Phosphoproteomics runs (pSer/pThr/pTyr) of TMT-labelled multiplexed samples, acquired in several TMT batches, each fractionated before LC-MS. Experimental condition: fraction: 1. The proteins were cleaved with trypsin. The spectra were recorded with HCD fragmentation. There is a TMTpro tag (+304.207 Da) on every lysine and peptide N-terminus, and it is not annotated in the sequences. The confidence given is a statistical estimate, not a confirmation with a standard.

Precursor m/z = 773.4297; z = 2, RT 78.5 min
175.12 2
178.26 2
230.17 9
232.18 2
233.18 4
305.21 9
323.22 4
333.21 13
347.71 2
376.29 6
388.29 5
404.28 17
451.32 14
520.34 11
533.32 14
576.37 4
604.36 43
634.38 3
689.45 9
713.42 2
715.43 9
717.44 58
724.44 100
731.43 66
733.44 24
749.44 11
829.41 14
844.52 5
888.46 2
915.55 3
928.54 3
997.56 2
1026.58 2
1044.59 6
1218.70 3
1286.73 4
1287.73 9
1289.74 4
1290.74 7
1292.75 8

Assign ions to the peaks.
y1 451.32
y4 829.41
b1 404.28
b2 533.32
b3 604.36
b4 717.44
b6 928.54
y2-H3PO4 520.34
y3-H3PO4 634.38
y4-H3PO4 731.43
y5-H3PO4 844.52
y6-H3PO4 915.55
y7-H3PO4 1044.59
b7-H3PO4 997.56
a1 376.29
a3 576.37
a4 689.45
precursor-H3PO4^2 724.44
whole tag 305.21

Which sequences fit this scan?
1. VEAIPNS[Phospho]K: 0.99

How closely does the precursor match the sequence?
m/z calculated: 773.4303. Resulting error: -0.8 ppm.

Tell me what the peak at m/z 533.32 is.
The peak at m/z 533.32 is b2: the first 2 residues (VE), charge 1+.

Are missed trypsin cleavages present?
The peptide contains none.